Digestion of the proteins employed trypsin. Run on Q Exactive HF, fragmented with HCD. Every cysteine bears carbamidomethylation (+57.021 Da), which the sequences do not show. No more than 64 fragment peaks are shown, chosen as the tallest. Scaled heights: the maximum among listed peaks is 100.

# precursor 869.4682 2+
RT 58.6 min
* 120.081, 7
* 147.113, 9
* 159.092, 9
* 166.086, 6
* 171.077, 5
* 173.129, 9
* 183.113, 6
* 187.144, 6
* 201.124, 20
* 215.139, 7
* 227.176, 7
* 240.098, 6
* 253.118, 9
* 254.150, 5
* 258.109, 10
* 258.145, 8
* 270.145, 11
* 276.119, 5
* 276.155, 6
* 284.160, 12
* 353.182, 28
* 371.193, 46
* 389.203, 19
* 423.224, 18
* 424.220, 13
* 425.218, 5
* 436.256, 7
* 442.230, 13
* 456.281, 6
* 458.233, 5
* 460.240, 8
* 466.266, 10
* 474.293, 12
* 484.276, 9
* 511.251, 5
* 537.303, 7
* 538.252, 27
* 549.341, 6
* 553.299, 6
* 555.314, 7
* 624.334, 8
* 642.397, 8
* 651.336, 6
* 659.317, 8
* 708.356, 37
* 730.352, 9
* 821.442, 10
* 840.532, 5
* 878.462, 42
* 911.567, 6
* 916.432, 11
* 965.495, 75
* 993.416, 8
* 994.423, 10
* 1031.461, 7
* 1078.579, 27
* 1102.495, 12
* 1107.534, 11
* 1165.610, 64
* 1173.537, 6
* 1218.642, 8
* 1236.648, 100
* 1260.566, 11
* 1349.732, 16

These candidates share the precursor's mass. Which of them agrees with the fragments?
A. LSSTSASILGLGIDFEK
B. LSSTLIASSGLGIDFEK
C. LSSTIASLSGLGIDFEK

C. b and y ions matched: 11 for A, 13 for B and 15 for C.

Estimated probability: 99%
What each peak is:
120.08,F immonium
147.11,y(1)
173.13,a(2)
183.11,b(2)-H2O
187.14,int. TI-CO
201.12,b(2)
215.14,int. TI
258.11,int. SST-H2O
258.15,y(2)-H2O
270.15,b(3)-H2O
276.12,int. SST
276.16,y(2)
371.19,b(4)-H2O
389.20,b(4)
423.22,y(3)
484.28,b(5)-H2O
538.25,y(4)
555.31,b(6)-H2O
651.34,y(5)
708.36,y(6)
821.44,y(7)
878.46,y(8)
965.50,y(9)
1078.58,y(10)
1165.61,y(11)
1218.64,y(12)-H2O
1236.65,y(12)
1349.73,y(13)